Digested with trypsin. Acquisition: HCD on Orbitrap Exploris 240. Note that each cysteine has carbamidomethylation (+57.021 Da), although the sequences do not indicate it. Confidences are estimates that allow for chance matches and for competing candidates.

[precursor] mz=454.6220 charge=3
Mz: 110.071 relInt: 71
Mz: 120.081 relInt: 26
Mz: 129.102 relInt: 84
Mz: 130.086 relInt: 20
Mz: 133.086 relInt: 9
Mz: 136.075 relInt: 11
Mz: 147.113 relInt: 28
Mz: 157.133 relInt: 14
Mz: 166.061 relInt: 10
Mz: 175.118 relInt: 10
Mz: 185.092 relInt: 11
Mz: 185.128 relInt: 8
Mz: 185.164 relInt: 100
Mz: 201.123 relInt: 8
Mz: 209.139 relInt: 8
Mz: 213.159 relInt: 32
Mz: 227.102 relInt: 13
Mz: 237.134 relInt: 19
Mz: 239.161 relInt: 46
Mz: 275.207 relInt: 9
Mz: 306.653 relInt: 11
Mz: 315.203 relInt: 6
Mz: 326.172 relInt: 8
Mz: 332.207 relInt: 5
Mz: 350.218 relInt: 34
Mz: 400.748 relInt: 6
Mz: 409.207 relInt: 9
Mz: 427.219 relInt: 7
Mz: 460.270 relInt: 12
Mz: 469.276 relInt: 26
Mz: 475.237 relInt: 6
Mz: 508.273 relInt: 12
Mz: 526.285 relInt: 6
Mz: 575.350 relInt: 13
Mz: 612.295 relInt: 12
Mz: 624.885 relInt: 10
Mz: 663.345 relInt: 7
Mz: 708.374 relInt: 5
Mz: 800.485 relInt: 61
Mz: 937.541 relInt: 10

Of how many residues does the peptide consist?
12 residues in total.

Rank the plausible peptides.
LVIVHPEVTVKK
Confidence in the match: 0.99

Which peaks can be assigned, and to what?
185.164 is a2, 129.102 is y1-18, 110.071 is H immonium, 800.485 is y7, 350.218 is internal IVH, 213.159 is b2, 147.113 is y1, 469.276 is y8^2+, 130.086 is y1-17, 237.134 is internal VH, 227.102 is internal PE, 575.350 is y10^2+, 460.270 is y8-18^2+, 624.885 is y11^2+, 937.541 is y8, 275.207 is y2, 201.123 is internal VT, 209.139 is internal VH-28, 326.172 is internal PEV, 427.219 is internal PEVT, 400.748 is y7^2+, 526.285 is internal PEVTV

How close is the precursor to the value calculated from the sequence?
We calculate m/z 454.6220, so the error is 0.0 ppm.

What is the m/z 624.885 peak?
At m/z 624.885 the ion is y11^2+, which denotes the last 11 residues (VIVHPEVTVKK), charge 2+.

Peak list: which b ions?
b2.

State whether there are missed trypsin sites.
n = 1; after K11.